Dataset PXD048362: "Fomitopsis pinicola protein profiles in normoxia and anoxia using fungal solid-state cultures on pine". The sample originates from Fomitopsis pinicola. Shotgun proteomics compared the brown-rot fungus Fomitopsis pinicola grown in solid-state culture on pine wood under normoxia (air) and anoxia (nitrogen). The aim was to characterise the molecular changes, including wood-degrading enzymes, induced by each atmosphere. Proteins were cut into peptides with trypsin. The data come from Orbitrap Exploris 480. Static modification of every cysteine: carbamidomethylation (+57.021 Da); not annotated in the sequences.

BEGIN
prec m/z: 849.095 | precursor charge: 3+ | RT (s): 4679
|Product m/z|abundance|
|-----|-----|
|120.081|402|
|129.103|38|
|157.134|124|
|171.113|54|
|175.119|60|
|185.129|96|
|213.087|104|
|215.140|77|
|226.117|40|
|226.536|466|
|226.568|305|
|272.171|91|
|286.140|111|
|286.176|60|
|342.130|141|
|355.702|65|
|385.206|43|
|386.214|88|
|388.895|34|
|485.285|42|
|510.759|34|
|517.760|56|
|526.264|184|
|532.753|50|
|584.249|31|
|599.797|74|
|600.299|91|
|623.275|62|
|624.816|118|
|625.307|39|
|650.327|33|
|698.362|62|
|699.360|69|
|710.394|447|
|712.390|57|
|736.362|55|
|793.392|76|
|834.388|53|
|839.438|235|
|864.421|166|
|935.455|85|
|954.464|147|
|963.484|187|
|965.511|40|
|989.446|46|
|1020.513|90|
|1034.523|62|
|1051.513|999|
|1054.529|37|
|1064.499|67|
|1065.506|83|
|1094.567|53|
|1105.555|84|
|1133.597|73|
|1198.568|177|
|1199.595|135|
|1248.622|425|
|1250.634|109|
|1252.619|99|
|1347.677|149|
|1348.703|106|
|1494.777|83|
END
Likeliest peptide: ALEDGHLGAVGLDVFPDEPQVNPR [0.99]
Intensity explained: 69% | Bond coverage: 18 of 23 | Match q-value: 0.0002 | From protein: 2-hydroxyacid dehydrogenase (DAEQUDRAFT_726353, A0A165QN86) | Position in protein: 261-284
Interpreted peaks: 1051.513 y9, 710.394 y6, 1248.622 b13, 120.081 imm(F), 839.438 y7, 963.484 b10, 526.264 y9^2, 1198.568 y10, 864.421 b9, 1347.677 b14, 954.464 y8, 342.130 internal PDE, 157.134 a2, 624.816 b13^2, 286.140 internal GLD, 213.087 internal PD, 185.129 b2, 272.171 y2, 600.299 y10^2 isotope, 1020.513 b11, 386.214 y3, 1494.777 b15, 793.392 b8, 599.797 y10^2, 1133.597 b12, 355.702 y6^2, 623.275 b6, 286.176 a3, 175.119 y1, 736.362 b7, 171.113 internal LG, 385.206 internal VGLD, 485.285 y4, 226.117 internal PQ, 510.759 b11^2